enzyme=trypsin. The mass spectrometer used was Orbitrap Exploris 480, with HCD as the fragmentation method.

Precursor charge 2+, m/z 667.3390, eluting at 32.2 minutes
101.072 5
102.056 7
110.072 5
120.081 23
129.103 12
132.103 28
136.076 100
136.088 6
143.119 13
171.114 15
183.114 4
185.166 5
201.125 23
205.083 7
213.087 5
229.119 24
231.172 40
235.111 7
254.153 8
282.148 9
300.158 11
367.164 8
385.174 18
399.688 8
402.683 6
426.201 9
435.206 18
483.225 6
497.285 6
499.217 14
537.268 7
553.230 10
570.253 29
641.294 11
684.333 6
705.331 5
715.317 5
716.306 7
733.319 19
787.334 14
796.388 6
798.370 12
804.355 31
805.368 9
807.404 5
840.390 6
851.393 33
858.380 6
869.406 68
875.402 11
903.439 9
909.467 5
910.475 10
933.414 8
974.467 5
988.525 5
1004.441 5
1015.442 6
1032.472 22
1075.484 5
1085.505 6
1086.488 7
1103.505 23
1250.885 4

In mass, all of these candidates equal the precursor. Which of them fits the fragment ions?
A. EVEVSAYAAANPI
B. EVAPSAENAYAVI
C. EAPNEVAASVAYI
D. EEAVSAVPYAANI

Choose B, EVAPSAENAYAVI. Tally of matched b and y ions: 2 for A, 9 for B, 2 for C and 1 for D.

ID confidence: 99%
Ion assignments: 102.056 [a_1]; 132.103 [y_1]; 136.076 [imm(Y)]; 143.119 [internal VA-CO]; 171.114 [internal VA]; 201.125 [a_2]; 229.119 [b_2]; 231.172 [y_2]; 235.111 [internal AY]; 282.148 [b_3-H2O]; 300.158 [b_3]; 385.174 [internal PSAE]; 499.217 [internal PSAEN]; 537.268 [b_6-H2O]; 570.253 [internal PSAENA]; 684.333 [b_7]; 798.370 [b_8]; 851.393 [b_9-H2O]; 869.406 [b_9]; 1015.442 [b_10-NH3]; 1032.472 [b_10]; 1085.505 [b_11-H2O]; 1086.488 [b_11-NH3]; 1103.505 [b_11]